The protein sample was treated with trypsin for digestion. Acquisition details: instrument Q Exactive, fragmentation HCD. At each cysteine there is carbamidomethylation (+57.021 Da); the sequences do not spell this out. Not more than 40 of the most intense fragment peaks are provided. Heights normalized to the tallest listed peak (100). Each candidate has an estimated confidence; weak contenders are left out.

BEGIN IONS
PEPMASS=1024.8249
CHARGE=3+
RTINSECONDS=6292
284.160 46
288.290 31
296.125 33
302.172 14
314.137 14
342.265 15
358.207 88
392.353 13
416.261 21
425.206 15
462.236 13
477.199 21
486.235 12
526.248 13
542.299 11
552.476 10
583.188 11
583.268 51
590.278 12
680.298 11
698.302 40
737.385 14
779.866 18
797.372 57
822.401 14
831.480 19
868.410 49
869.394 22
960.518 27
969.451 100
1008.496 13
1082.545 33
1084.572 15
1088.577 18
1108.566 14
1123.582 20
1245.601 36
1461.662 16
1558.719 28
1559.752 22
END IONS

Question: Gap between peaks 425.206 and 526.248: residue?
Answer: Gap: 101.042 | Match: threonine (T) | Residue mass: 101.048

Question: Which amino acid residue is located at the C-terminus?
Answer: K (lysine).

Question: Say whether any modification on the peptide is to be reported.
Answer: No.

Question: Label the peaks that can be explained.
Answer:
- y3, 425.206
- y4, 526.248
- y5, 583.268
- y6, 698.302
- y7, 797.372
- y8, 868.410
- y9, 969.451
- y10, 1082.545
- y11, 1245.601
- y13, 1461.662
- y14, 1558.719
- y14^2, 779.866
- b3, 302.172
- b10, 1123.582
- y6-18, 680.298
- b3-18, 284.160
- int. PSE-18, 296.125
- int. PSE, 314.137
- int. YPSE, 477.199

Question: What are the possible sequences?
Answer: {"STLLGFEEFVLDYPSEYITAVDGTYDK": "99%"}

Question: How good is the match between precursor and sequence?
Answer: Calculated m/z: 1024.8253; error: -0.3 ppm.

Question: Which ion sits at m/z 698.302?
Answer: At m/z 698.302 the ion is y6, which denotes the last 6 residues (DGTYDK), charge 1+.